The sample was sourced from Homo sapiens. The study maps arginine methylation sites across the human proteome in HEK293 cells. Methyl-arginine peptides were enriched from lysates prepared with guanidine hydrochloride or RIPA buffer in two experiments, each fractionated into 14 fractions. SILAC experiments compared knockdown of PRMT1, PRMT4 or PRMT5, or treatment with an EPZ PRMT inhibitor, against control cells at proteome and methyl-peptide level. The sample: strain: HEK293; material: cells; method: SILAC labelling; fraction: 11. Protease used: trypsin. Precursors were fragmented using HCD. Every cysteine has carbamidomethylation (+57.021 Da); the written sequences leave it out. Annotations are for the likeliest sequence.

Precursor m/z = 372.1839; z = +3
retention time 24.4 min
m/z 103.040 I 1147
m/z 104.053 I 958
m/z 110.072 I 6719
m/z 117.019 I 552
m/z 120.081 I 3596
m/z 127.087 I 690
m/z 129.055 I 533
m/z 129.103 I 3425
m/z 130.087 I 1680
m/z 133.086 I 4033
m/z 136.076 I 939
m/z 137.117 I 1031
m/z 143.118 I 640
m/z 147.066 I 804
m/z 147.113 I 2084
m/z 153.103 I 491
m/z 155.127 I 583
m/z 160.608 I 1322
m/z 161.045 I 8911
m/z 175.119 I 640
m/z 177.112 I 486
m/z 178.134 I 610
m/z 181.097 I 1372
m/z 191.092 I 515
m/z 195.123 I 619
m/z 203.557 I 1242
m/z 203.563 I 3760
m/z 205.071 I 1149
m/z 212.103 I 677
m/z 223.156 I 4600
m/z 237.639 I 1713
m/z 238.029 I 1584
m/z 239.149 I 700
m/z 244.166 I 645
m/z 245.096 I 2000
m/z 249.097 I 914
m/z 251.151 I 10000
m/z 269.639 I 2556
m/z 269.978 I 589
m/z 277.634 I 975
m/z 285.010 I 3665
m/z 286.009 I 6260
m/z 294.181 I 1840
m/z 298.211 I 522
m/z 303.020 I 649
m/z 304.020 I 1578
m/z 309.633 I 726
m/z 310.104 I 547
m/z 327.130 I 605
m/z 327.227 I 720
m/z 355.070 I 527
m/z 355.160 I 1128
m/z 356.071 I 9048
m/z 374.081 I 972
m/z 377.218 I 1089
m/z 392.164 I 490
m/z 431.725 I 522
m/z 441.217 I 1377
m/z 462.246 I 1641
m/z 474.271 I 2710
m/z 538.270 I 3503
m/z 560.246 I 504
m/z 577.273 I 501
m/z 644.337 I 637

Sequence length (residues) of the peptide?
9 amino acid residues.

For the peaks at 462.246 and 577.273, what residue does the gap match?
The gap is 115.027, which matches aspartate (D), residue mass 115.027.

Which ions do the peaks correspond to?
imm M 104.053
imm H 110.072
imm F 120.081
y1-H2O 129.103
y1-NH3 130.087
y1 147.113
a2 223.156
y4-CH4SO^2 237.639
b2 251.151
y4^2 269.639
y2 294.181
int(PND) 327.130
y3-CH4SO 377.218
int(PM[Oxidation]F) 392.164
y3 441.217
b4 462.246
y4-CH4SO 474.271
y4 538.270
b5-NH3 560.246
b5 577.273

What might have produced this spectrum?
HLPNDPM[Oxidation]FK, probability 0.99

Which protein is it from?
Citrate synthase, mitochondrial (CS, O75390), residues 367 to 375.

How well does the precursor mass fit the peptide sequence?
The mass error is +1.9 ppm, as the calculated m/z is 372.1832.